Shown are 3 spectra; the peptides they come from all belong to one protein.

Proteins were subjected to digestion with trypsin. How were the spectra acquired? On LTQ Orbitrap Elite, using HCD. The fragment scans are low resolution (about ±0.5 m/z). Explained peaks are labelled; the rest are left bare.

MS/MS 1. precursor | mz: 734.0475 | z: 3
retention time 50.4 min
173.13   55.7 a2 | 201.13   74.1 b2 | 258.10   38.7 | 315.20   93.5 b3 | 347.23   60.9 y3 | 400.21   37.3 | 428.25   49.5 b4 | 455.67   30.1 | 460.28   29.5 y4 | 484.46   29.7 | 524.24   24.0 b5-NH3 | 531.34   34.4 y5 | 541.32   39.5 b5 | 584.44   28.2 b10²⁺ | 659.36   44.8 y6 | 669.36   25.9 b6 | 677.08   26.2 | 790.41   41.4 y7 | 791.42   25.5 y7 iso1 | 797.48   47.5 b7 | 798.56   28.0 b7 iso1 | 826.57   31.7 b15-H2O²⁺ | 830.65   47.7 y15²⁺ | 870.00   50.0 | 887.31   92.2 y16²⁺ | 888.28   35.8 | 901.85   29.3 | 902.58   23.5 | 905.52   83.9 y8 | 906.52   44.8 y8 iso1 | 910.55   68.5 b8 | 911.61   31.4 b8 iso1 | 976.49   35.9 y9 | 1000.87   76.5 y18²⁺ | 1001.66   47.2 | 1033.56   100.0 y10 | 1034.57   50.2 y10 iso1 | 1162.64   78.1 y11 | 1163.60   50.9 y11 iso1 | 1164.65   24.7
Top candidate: AENLLKQIQEGADMQALAEK, 99%

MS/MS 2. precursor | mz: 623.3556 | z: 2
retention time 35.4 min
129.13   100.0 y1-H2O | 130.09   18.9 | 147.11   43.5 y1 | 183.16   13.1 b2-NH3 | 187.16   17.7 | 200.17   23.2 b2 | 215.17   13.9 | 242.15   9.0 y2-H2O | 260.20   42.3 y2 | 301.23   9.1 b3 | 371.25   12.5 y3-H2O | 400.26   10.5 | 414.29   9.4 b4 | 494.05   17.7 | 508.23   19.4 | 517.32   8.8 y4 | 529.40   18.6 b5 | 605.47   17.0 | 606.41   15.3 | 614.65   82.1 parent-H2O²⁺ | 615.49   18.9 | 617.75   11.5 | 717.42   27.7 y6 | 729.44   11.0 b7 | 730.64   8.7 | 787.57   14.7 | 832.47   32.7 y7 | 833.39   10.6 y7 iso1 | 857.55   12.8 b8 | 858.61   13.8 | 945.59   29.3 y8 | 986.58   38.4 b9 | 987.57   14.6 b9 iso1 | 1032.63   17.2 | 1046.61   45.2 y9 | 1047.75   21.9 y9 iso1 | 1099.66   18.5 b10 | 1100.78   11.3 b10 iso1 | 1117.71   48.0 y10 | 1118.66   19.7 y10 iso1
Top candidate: KATLDSIQEIK, 99%

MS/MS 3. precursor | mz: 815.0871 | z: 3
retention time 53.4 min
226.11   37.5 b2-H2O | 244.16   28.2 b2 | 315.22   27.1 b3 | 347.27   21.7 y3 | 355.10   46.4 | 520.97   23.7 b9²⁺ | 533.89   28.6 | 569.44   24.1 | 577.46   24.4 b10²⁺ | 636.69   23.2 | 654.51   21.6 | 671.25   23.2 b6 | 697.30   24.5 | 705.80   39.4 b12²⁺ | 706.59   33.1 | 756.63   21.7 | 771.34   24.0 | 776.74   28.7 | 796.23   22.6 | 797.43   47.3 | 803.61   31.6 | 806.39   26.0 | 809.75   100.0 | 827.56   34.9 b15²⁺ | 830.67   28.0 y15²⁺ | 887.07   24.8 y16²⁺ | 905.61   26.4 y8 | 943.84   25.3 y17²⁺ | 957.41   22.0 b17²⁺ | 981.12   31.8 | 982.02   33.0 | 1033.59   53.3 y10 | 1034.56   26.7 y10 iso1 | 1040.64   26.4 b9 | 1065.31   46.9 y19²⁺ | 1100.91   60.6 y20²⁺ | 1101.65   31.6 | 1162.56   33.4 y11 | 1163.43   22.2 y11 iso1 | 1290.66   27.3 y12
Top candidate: DKAENLLKQIQEGADMQALAEK, 99%

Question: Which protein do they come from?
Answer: peptidylprolyl isomerase (Ccel_3089, B8I055, Ruminiclostridium cellulolyticum).

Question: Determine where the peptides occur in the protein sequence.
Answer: KATLDSIQEIK (95-105), DKAENLLKQIQEGADMQALAEK (229-250), AENLLKQIQEGADMQALAEK (231-250).

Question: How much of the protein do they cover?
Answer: In residues: 33 of 363, or 9%.